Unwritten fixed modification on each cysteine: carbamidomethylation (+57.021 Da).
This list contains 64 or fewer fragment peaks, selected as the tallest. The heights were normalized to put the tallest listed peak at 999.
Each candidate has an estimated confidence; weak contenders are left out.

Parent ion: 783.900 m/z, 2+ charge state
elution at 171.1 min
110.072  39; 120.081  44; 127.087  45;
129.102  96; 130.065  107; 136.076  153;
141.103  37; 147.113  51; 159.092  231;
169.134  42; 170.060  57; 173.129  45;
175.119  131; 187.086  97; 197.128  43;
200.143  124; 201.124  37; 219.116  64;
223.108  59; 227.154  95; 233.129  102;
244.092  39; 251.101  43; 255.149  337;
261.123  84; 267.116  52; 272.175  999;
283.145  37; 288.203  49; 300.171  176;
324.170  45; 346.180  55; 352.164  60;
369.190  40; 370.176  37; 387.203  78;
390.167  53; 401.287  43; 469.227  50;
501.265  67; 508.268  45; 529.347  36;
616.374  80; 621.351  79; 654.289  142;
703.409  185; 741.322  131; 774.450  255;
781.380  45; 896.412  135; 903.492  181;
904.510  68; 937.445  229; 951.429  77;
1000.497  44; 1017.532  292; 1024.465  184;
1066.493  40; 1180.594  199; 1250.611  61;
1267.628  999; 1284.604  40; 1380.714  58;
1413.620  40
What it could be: {"WISYNEASSQLLR": "99%"}
Mods: none
Theoretical neutral mass: 1565.7838 Da
Bonds covered: 12 of 12
From protein: Protein THEM6 (THEM6, Q8WUY1)
Observed mass: 1565.785 Da
Order taken from the database: none
Annotation: 175.119 is y1, 288.203 is y2, 401.287 is y3, 529.347 is y4, 616.374 is y5, 703.409 is y6, 774.450 is y7, 903.492 is y8, 1017.532 is y9, 1180.594 is y10, 1267.628 is y11, 1380.714 is y12, 300.171 is b2, 387.203 is b3, 951.429 is b8, 1000.497 is y9-NH3, 1250.611 is y11-NH3, 369.190 is b3-H2O, 272.175 is a2, 173.129 is internal IS-CO, 201.124 is internal IS, 223.108 is internal SY-CO, 244.092 is internal NE, 251.101 is internal SY, 136.076 is Y immonium, 159.092 is W immonium

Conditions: The sample was sourced from Homo sapiens. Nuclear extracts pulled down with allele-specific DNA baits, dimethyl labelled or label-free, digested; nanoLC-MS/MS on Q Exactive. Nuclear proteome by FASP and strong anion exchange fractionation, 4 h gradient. Recorded for this sample: strain: LoVo. Fragmentation type: HCD.